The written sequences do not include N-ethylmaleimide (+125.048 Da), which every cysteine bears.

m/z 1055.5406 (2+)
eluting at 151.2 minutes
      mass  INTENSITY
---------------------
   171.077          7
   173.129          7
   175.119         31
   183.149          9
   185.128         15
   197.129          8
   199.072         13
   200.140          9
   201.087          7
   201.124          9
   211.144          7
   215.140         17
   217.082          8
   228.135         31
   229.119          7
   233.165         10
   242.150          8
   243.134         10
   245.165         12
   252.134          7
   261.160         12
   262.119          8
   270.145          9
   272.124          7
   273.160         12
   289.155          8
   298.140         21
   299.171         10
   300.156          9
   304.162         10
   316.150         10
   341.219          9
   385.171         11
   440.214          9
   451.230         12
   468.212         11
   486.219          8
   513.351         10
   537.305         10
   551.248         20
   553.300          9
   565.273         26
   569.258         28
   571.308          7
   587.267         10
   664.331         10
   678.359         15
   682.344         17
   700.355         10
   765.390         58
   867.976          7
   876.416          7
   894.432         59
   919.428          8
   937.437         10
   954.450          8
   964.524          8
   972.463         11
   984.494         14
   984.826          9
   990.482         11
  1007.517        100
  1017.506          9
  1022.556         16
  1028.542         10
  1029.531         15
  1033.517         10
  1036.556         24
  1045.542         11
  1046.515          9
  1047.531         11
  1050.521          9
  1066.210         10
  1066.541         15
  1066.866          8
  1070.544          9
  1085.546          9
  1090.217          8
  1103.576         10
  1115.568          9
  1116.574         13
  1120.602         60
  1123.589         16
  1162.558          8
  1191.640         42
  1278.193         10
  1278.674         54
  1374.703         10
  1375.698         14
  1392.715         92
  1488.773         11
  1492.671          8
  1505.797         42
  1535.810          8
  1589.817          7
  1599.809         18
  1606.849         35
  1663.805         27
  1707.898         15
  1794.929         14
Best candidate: ESVSTTLNSAILESLNFER [secure, 99%]
Elemental formula: C90H148N24O34
Calculated monoisotopic mass: 2109.0590 Da
Precursor error: +3.6 ppm
Share of listed intensity explained: 60%
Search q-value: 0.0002
What each peak is:
m/z 1007.517: y8
m/z 1392.715: y12
m/z 1120.602: y9
m/z 894.432: y7
m/z 765.390: y6
m/z 1278.674: y11
m/z 1191.640: y10
m/z 1505.797: y13
m/z 1606.849: y14
m/z 228.135: int. LN
m/z 175.119: y1
m/z 565.273: y4
m/z 298.140: b3-18
m/z 215.140: int. TL
m/z 185.128: int. AI
m/z 678.359: y5
m/z 1707.898: y15
m/z 1794.929: y16
m/z 1375.698: y12-17
m/z 199.072: b2-18
m/z 451.230: y3
m/z 990.482: b10
m/z 385.171: b4-18
m/z 972.463: b10-18
m/z 1488.773: y13-17
m/z 1374.703: y12-18
m/z 243.134: int. LE
m/z 304.162: y2
m/z 700.355: b7-18
m/z 587.267: b6-18
m/z 316.150: b3
m/z 1085.546: b11-18
m/z 200.140: int. LN-28
m/z 201.124: int. SL
m/z 486.219: b5-18
m/z 262.119: int. NF
m/z 217.082: b2
m/z 197.129: int. TL-18
m/z 173.129: int. SL-28
m/z 1589.817: y14-17
m/z 876.416: y7-18

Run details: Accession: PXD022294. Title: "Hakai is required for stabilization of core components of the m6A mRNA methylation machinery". Species: Drosophila melanogaster. Recorded for this sample: strain: S2R+; material: cells; silac mix: Hakai knockdown (heavy) vs lacZ control knockdown (light), forward. Cleavage enzyme: trypsin. Spectra were recorded on Q Exactive Plus using HCD fragmentation.